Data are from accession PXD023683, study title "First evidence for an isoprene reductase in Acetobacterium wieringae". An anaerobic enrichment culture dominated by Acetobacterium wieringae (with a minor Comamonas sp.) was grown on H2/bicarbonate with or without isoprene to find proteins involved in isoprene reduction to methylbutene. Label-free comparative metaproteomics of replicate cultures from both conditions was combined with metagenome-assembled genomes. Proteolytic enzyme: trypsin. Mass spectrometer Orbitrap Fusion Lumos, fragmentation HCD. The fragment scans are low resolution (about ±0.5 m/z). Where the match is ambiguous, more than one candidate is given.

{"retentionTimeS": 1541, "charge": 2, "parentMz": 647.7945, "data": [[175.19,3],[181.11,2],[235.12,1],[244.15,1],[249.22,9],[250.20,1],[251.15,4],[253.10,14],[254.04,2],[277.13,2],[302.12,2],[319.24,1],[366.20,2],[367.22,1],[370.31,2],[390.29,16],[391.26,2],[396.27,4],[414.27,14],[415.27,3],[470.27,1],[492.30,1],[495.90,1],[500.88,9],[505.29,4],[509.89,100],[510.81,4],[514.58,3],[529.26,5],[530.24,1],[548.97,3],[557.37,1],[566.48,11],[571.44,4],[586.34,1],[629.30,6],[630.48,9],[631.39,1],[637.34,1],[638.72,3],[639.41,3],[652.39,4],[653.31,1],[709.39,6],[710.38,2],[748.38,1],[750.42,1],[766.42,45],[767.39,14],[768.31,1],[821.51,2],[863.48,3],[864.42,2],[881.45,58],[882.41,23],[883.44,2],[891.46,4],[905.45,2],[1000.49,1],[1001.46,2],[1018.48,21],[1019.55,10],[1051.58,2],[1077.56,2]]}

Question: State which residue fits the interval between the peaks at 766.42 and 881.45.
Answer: The spacing of 115.03 matches aspartate (D), whose residue mass is 115.03.

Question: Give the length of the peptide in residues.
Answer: 12 amino acid residues.

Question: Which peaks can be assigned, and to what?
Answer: 175.19 = y1+, 319.24 = y3+, 390.29 = y4+, 505.29 = y5+, 652.39 = y6+, 709.39 = y7+, 766.42 = y8+, 881.45 = y9+, 1018.48 = y10+, 509.89 = y10++, 566.48 = y11++, 414.27 = b3+, 529.26 = b4+, 905.45 = b8+, 302.12 = y3-NH3+, 863.48 = y9-H2O+, 500.88 = y10-H2O++, 396.27 = b3-H2O+, 249.22 = a2+, 391.26 = y4+ isotope, 415.27 = b3+ isotope, 530.24 = b4+ isotope, 653.31 = y6+ isotope, 710.38 = y7+ isotope, 767.39 = y8+ isotope, 882.41 = y9+ isotope, 1019.55 = y10+ isotope

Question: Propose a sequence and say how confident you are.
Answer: YLHDGGFDASGR
Probability correct: 0.99

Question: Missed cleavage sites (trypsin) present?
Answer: No, none.

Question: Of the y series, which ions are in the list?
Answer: y1, y3, y4, y5, y6, y7, y8, y9, y10 and y11.

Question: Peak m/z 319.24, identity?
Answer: The annotation at m/z 319.24 is y3+, which stands for the last 3 residues (SGR), charge 1+.

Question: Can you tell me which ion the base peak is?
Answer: Peak at m/z 509.89, assigned y10++: the last 10 residues (HDGGFDASGR), charge 2+.